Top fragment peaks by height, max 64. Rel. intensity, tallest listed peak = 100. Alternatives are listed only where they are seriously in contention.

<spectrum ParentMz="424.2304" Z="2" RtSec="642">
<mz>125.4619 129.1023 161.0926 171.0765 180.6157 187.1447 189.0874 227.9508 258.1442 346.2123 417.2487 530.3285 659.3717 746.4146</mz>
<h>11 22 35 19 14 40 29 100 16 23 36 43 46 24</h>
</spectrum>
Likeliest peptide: TSEIAAQK
Est. probability: 99%
Formula: C35H62N10O14; Explained intensity: 64%; Cleavages seen: 5 of 7; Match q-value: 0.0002; Measured neutral mass: 846.446 Da; Order taken from the database: A6-K8
Peak identities:
129.10	y1-H2O
161.09	a2
171.08	b2-H2O
189.09	b2
258.14	y2-NH3
346.21	y3
417.25	y4
530.33	y5
659.37	y6
746.41	y7

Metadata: Organisms in this study: Mus musculus and Heterocephalus glaber. Recorded for this sample: extract: in-gel tryptic digest. Enzyme used for proteolysis: trypsin. Acquired on Orbitrap Exploris 480 with HCD.